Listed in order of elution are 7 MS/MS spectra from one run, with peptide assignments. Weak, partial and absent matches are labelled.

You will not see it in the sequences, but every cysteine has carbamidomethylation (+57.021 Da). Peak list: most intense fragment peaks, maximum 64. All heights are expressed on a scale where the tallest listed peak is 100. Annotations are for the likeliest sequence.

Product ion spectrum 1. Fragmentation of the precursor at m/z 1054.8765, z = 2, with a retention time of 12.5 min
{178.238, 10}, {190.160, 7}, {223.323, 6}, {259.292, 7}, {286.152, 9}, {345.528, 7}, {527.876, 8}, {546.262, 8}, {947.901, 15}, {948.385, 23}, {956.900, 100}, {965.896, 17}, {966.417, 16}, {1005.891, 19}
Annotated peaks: y6 at 546.262, b2 +RE at 286.152, prec-H3PO4(2+) at 1005.891
Peptide call: RES(+79.97)DESGES(+79.97)APEEGGEGAR
Certainty: doubtful
Next best: RES(+79.97)DES(+79.97)GESAPEEGGEGAR (doubtful); RESDES(+79.97)GES(+79.97)APEEGGEGAR (doubtful)
The doubt is over which residue is modified.
Measured neutral mass: 2107.738 Da

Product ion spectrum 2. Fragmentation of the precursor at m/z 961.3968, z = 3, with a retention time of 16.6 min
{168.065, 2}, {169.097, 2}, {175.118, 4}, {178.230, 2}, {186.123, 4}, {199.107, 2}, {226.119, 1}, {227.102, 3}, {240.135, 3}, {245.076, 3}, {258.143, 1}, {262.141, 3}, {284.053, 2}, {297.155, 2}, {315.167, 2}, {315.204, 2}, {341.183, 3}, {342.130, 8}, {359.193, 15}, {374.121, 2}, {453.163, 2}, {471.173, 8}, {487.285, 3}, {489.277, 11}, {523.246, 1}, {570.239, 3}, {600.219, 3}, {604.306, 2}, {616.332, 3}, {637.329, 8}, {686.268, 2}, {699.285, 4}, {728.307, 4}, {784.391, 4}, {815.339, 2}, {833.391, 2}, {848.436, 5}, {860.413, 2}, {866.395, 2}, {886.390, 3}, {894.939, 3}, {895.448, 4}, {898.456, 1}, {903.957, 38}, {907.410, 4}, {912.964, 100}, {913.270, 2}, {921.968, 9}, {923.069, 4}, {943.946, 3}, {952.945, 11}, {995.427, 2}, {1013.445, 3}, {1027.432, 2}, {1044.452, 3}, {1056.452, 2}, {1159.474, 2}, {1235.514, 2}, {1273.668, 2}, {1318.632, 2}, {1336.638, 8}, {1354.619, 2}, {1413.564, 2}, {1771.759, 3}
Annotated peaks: y2 +DK at 262.141, y3 +P at 359.193, y4 +K at 487.285, y5 +E at 616.332, b3 +EGK at 315.167, b9 at 1013.445, y3-H2O at 341.183, y9-H3PO4 at 1044.452, y15-H3PO4 at 1771.759, y15-H3PO4(2+) at 886.390, y21-H3PO4(2+) at 1235.514, b3-H2O at 297.155, b5-H2O at 523.246, b8-H2O at 866.395, b9-H2O at 995.427, b18-H3PO4(2+) at 1027.432
Peptide call: EGKPEDEVEPEDEEKS(+79.97)DEDEKPDK
Certainty: fairly confident
Next best: none close
Modified residues: phosphorylation on S16
Molecular formula: C114H177N28O57P
Calculated mass: 2881.1550 Da
Bond coverage: 6 of 23
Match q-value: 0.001
Measured neutral mass: 2881.169 Da
Order taken from the database: E1-K3, P4-E9, P10-D19, D23-K24

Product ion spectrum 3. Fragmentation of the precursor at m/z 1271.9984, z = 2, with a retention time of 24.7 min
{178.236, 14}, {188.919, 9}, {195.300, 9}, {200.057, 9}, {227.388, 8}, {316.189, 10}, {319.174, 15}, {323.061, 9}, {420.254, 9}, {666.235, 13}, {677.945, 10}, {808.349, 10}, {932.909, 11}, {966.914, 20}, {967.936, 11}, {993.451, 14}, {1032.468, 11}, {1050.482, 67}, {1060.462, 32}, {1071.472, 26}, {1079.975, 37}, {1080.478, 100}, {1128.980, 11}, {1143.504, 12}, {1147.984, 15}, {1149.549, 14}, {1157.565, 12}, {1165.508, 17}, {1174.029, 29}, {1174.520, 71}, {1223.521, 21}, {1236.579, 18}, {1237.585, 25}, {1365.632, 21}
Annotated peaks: y3 +GSR at 319.174, y10 at 993.451, y11 +G at 1050.482, y12 +V at 1149.549, y13 +S at 1236.579, y14 +E at 1365.632, y11-H2O at 1032.468, y19-NH3(2+) at 932.909, y13+i at 1237.585
Peptide call: S(+79.97)T(+79.97)PESGESDKESVGSSSLGNEGSR
Certainty: doubtful
Next best: ST(+79.97)PESGES(+79.97)DKESVGSSSLGNEGSR (doubtful); S(+79.97)TPESGES(+79.97)DKESVGSSSLGNEGSR (doubtful); ST(+79.97)PES(+79.97)GESDKESVGSSSLGNEGSR (doubtful)
The doubt is over which residue is modified.
Measured neutral mass: 2541.982 Da

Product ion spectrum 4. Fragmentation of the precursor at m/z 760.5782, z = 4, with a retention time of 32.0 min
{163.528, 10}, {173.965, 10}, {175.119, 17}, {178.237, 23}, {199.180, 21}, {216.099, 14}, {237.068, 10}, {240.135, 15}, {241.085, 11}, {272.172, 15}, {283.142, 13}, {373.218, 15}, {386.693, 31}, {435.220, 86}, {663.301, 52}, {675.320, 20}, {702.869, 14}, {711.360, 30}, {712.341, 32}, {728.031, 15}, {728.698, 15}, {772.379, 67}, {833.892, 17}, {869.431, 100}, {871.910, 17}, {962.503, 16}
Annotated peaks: y1 +R at 175.119, y2 +P at 272.172, y3 +T at 373.218, y6 +AAC at 675.320, y7 +P at 772.379, y7(2+) at 386.693, y8 +P at 869.431, y8(2+) at 435.220, int SQ at 216.099, int PAA at 240.135
Peptide call: AKDQPDGTSLS(+79.97)PAQS(+79.97)PSQSQPPAACTPR
Certainty: doubtful
Next best: AKDQPDGTSLS(+79.97)PAQSPS(+79.97)QSQPPAACTPR (doubtful); AKDQPDGTS(+79.97)LS(+79.97)PAQSPSQSQPPAACTPR (doubtful); AKDQPDGTS(+79.97)LSPAQS(+79.97)PSQSQPPAACTPR (doubtful)
The doubt is over which residue is modified.
Measured neutral mass: 3038.284 Da

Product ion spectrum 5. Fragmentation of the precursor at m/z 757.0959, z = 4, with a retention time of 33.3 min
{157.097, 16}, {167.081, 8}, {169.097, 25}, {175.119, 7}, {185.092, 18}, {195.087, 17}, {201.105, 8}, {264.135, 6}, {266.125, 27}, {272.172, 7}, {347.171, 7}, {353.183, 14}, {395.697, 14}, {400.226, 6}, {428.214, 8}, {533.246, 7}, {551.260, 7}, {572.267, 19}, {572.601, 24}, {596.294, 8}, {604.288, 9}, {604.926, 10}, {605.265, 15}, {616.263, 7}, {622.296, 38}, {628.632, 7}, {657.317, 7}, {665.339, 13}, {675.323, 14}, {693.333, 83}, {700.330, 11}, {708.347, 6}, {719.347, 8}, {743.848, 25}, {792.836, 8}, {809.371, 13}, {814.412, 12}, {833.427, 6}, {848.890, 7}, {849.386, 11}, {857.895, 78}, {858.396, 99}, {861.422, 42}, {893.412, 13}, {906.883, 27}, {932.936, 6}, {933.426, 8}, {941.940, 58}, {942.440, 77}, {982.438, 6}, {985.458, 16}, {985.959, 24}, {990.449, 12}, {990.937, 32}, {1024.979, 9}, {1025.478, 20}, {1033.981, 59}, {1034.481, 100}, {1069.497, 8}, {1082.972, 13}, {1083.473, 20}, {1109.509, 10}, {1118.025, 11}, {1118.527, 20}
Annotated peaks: y1 +R at 175.119, y2 +P at 272.172, y3 +Q at 400.226, y6 +EER at 814.412, y13(2+) at 792.836, y15(2+) +PM at 906.883, y15(3+) at 604.926, y17(2+) +PA at 990.937, y19(2+) +PS at 1082.972, b2 +GH at 195.087, b3 +A at 266.125, b6 +PST at 551.260, b7 +A at 622.296, b8 +A at 693.333, b8(2+) at 347.171, b9(2+) +P at 395.697, b10 +A at 861.422, y12-H3PO4(2+) at 700.330, y13-H3PO4(2+) at 743.848, y14-H3PO4(2+) at 809.371, y15-H3PO4(2+) at 857.895, y16-H3PO4(2+) at 893.412, y17-H3PO4(2+) at 941.940, y18-H3PO4(2+) at 985.458, y19-H3PO4(2+) at 1033.981, y20-H3PO4(2+) at 1069.497, y21-H3PO4(2+) at 1118.025, b6-H2O at 533.246, b7-H2O at 604.288, b8-H2O at 675.323, a8 at 665.339, a10 at 833.427, int PS-CO at 157.097, int PS-H2O at 167.081, int AP at 169.097, int PS at 185.092, int PAPS at 353.183, int PSTAA at 428.214, y15(3+)+i at 605.265, y15-H3PO4(2+)+i at 858.396, y17-H3PO4(2+)+i at 942.440, y18-H3PO4(2+)+i at 985.959, y19-H3PO4(2+)+i at 1034.481, y19(2+)+i at 1083.473, y21-H3PO4(2+)+i at 1118.527
Peptide call: GHAPSTAAPAPSPAPMSSS(+79.97)VQSDEERQPR
Certainty: doubtful
Next best: GHAPSTAAPAPSPAPMSS(+79.97)SVQSDEERQPR (doubtful); GHAPSTAAPAPSPAPMSSSVQS(+79.97)DEERQPR (doubtful)
The doubt is over which residue is modified.
Measured neutral mass: 3024.354 Da

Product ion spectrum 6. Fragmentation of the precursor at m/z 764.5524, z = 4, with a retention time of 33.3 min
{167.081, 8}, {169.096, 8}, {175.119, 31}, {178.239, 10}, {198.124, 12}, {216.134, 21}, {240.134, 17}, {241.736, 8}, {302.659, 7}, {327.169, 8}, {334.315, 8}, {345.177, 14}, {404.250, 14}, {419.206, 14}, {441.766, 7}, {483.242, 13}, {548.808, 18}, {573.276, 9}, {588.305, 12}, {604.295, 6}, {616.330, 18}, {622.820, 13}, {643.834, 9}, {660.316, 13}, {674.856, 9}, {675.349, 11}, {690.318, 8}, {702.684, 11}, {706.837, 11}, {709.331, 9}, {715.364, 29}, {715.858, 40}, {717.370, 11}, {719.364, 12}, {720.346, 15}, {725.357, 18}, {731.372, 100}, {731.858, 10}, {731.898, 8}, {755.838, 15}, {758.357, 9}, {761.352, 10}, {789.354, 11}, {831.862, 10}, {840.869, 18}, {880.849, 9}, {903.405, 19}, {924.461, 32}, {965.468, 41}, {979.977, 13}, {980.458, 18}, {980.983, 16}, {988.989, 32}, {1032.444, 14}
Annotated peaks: y1 +R at 175.119, b3 +FRD at 419.206, b5 +PG at 573.276, b6 +S at 660.316, b7 +E at 789.354, b8 +N at 903.405, b9 +E at 1032.444
Peptide call: FRDPGSENEFADDEHS(+79.97)TVEES(+79.97)EGRR
Certainty: tentative
Next best: FRDPGSENEFADDEHS(+79.97)T(+79.97)VEESEGRR (doubtful); FRDPGSENEFADDEHST(+79.97)VEES(+79.97)EGRR (doubtful)
The doubt is over which residue is modified.
Measured neutral mass: 3054.180 Da

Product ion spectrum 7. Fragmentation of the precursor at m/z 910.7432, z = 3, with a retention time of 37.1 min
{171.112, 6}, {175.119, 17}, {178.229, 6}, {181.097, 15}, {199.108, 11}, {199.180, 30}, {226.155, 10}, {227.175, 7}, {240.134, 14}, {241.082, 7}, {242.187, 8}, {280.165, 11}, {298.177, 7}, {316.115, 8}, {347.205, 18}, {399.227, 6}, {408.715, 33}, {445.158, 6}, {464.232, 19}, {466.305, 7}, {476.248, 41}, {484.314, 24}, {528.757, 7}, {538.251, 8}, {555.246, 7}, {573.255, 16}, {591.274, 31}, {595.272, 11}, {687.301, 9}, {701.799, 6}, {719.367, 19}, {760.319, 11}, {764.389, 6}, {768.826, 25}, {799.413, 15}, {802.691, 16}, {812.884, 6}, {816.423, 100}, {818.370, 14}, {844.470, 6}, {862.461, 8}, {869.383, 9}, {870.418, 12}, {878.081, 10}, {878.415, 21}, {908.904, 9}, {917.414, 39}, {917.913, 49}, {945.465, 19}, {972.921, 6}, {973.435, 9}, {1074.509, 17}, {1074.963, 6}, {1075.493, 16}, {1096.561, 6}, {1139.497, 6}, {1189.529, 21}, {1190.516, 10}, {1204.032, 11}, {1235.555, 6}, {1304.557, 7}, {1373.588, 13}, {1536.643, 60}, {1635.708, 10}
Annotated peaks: y1 +R at 175.119, y3 +TA at 347.205, y4 +E at 476.248, y5 +D at 591.274, y6 +K at 719.367, y7 +P at 816.423, y7(2+) at 408.715, y8 +E at 945.465, y9 +E at 1074.509, y10 +D at 1189.529, y10(2+) at 595.272, y11 +D at 1304.557, b2 +LL at 227.175, b4 +KE at 484.314, b7 +GEE at 799.413, y8-H2O(2+) at 464.232, y9-H2O(2+) at 528.757, y12-H3PO4 at 1373.588, y12-H3PO4(2+) at 687.301, y13-H3PO4 at 1536.643, y13-H3PO4(2+) at 768.826, y14-H3PO4 at 1635.708, y16-H3PO4(2+) at 917.414, y19-H3PO4(2+) at 1074.963, y20-H3PO4(2+) at 1139.497, b4-H2O at 466.305, b16-H3PO4(2+) at 908.904, a2 at 199.180, prec-H3PO4(3+) at 878.081, int PT-CO at 171.112, int PT-H2O at 181.097, int PT at 199.108, int PK at 226.155, int LK at 242.187, int PTV-H2O at 280.165, int PTV at 298.177, int EGE at 316.115, int EGEE at 445.158, prec-H3PO4(3+)+i at 878.415, y16-H3PO4(2+)+i at 917.913
Peptide call: LLKEGEEPTVYS(+79.97)DDEEPKDETAR
Certainty: confident
Next best: none close
Modified residues: phosphorylation on S12
Molecular formula: C112H177N28O49P
Calculated mass: 2729.1957 Da
Bond coverage: 13 of 22
Measured neutral mass: 2729.208 Da
Order taken from the database: K3-E4, G5-E7, P8-S12, T21-A22

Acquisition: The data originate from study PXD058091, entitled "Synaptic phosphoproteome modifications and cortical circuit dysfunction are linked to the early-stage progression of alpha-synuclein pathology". The material is from Mus musculus. The sample: strain: C57; material: sensorimotor cortex homogenate; treatment: monomeric alpha-synuclein (control); time: 3 months post-injection; extract: phosphopeptide enrichment (PolyMAC). Proteolysis was carried out with trypsin. Note that the data were acquired on Orbitrap Fusion Lumos with HCD fragmentation.